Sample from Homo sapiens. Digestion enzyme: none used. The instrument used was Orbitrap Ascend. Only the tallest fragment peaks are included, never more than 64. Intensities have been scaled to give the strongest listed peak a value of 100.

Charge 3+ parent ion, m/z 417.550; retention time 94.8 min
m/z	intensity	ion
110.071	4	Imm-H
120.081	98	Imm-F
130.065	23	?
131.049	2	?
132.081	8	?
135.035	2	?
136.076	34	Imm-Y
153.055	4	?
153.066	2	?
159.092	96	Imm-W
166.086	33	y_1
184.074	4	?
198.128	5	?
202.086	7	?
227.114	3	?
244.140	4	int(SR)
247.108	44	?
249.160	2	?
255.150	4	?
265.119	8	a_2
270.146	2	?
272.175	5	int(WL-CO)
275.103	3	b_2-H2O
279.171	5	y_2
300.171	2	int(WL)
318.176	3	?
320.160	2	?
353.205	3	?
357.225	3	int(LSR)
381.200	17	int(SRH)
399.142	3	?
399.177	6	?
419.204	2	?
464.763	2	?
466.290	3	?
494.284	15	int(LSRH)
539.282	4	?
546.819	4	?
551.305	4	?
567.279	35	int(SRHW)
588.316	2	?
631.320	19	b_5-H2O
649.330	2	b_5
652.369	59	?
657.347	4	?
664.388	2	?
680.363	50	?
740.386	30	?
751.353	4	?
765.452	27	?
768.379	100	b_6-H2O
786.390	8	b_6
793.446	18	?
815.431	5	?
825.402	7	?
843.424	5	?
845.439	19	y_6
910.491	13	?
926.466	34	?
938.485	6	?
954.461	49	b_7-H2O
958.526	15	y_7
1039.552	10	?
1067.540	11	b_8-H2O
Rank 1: EYLSRHWLF
ID confidence: confident
Lower-ranked matches: none
Formula: C61H83N15O14
Calculated monoisotopic mass: 1249.6244 Da
Explained intensity: 58%
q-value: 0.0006
Source protein: Vitamin K-dependent gamma-carboxylase (GGCX, P38435)
Residues: 230-238
Measured neutral mass: 1249.628 Da
Residues the ladder does not order: E1-Y2, S4-R5